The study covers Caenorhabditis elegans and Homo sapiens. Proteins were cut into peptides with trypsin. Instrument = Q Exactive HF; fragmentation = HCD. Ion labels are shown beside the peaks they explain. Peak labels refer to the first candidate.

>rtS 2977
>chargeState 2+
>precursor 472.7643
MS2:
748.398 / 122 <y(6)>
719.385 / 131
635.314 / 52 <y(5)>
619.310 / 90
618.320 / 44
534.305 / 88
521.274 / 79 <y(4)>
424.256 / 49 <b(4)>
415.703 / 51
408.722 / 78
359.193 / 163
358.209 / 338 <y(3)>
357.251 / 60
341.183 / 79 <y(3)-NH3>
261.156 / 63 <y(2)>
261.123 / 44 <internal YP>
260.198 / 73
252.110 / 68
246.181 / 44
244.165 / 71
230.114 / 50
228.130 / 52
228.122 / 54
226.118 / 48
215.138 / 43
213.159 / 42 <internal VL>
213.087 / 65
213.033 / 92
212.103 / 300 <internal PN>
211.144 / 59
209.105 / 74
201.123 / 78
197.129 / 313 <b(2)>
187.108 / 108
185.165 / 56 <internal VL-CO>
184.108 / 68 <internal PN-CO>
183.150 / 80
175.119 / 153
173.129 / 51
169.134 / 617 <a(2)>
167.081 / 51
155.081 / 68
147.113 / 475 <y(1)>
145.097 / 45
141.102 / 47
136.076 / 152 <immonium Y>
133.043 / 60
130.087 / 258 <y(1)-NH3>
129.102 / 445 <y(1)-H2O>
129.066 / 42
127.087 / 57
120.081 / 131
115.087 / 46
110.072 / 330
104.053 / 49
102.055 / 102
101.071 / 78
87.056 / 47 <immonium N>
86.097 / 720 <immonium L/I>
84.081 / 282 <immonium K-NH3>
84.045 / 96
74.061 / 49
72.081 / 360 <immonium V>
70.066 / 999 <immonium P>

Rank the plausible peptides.
PVLNYPNK
Confidence: 99%
Alternative assignments: none

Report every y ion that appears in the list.
y1, y2, y3, y4, y5 and y6.

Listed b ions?
b2 and b4.

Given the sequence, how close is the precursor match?
Calculated m/z 472.7636 implies an error of +1.4 ppm.

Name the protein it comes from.
Prostaglandin E synthase 2 (pges-2, Q21925, Caenorhabditis elegans), residues 163 to 170.